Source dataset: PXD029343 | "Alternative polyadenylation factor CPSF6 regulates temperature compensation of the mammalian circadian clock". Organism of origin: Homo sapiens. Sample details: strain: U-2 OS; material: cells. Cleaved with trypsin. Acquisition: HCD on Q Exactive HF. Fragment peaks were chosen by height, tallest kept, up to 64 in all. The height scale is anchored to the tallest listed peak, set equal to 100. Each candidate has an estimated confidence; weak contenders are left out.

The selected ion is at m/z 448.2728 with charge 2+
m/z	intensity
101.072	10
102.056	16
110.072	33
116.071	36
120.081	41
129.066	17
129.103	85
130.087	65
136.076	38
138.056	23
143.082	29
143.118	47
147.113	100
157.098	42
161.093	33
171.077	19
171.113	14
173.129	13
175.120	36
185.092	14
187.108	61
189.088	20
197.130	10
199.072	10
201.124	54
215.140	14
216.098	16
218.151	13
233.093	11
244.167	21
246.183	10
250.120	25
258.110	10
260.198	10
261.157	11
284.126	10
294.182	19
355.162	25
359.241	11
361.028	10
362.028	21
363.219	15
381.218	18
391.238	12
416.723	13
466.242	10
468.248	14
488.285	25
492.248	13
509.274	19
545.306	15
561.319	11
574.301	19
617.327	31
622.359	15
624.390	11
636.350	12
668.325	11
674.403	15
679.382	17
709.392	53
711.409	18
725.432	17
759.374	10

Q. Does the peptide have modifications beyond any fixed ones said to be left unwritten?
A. No modification to report.

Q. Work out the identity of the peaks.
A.
mz,ion
147.113,y1
260.198,y2
244.167,y4^2
624.390,y5
725.432,y6
363.219,y6^2
171.113,b2
636.350,b6
129.103,y1-H2O
130.087,y1-NH3
143.118,a2
466.242,internal LTHN
110.072,immonium H

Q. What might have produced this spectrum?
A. GLTHNLLK (0.99)
Probable co-eluting peptide: STSIQSFK [z=2] - b2 189.088, y2 294.182, y3 381.218, y4 509.274, y5 622.359, y6 709.392